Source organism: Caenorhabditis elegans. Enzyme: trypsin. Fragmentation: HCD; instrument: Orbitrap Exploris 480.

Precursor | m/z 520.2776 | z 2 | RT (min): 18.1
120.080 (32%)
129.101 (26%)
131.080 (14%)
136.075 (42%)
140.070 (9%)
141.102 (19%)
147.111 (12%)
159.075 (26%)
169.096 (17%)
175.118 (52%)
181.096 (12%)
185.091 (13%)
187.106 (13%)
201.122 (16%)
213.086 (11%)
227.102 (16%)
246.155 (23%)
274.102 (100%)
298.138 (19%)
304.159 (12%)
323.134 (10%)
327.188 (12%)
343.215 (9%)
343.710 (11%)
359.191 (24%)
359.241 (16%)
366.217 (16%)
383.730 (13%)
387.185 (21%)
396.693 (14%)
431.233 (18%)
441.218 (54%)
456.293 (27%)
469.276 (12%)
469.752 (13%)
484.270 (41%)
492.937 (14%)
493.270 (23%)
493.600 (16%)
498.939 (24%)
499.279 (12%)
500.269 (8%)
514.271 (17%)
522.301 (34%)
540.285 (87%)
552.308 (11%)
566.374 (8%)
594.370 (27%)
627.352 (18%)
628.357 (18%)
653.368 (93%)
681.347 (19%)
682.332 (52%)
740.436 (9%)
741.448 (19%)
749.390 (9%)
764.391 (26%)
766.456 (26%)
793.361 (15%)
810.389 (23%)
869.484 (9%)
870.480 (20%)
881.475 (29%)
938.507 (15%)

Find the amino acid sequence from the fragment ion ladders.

For precursor m/z 520.2776 and charge 2+: neutral mass 1038.541 Da.

y-ion series, C-terminus onward, starting at 19.018 (water plus a proton):
y1 175.118: +156.100 = R
y2 304.159: +129.041 = E
y3 441.218: +137.059 = H
y4 540.285: +99.067 = V
y5 653.368: +113.083 = L/I
y6 766.456: +113.088 = L/I
y7 881.475: +115.019 = D
y8 938.507: +57.032 = G
From the end of the y ladder to the whole peptide (MH+): 101.04 = T

From a start of one proton (1.007), the b ions read from the N-terminal end:
b2 159.075: +158.068 = tentatively A + S, or G + T, order unknown
b3 274.102: +115.027 = D
b4 387.185: +113.083 = L/I
b5 500.269: +113.084 = L/I

The peptide comes out as TGDILVHER, calculated mass 1038.546 Da. The mass differences alone cannot distinguish L from I.

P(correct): 99%
Ions assigned:
  274.102 b3
  653.368 y5
  540.285 y4
  441.218 y3
  175.118 y1
  881.475 y7
  766.456 y6
  159.075 b2
  359.191 a4
  387.185 b4
  938.507 y8
  131.080 a2
  469.752 y8^2
  383.730 y6^2
  304.159 y2
  327.188 y5^2
  500.269 b5